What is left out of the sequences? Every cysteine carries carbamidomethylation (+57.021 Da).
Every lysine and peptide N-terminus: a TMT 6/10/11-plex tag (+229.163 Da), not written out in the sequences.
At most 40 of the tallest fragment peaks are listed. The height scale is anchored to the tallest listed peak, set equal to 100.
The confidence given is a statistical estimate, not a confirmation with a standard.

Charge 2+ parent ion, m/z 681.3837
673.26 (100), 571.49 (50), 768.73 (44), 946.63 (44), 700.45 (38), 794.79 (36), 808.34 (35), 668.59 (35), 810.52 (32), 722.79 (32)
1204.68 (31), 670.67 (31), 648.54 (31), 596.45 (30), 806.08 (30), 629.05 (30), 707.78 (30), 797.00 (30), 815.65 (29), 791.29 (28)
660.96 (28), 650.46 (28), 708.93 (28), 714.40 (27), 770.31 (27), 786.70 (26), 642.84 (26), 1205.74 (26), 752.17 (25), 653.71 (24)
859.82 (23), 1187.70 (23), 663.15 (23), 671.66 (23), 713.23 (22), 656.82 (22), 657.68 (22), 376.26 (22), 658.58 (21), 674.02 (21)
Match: NNLIMMLQR (highly likely, 95%)
Modified residues: only the fixed ones; Intensity explained: 14%; Backbone bonds with an ion: 4 of 8; From protein: Pleckstrin homology-like domain family B member 2 (PHLDB2, Q86SQ0); Residues: 791-799; Taxon: Homo sapiens; Measured neutral mass: 1360.753 Da; Stretches of unproven order: N1-L3, I4-M5, L7-Q8
Assignments:
  791.29 y6
  571.49 b3
  815.65 b5
  946.63 b6
  1187.70 b8

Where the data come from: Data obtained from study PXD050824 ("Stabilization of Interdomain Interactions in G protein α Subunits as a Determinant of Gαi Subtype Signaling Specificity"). The biological material was derived from Homo sapiens. The protease here was trypsin. MS2 spectra: CID, acquired on Orbitrap Fusion. Fragment tolerance: 0.5 m/z.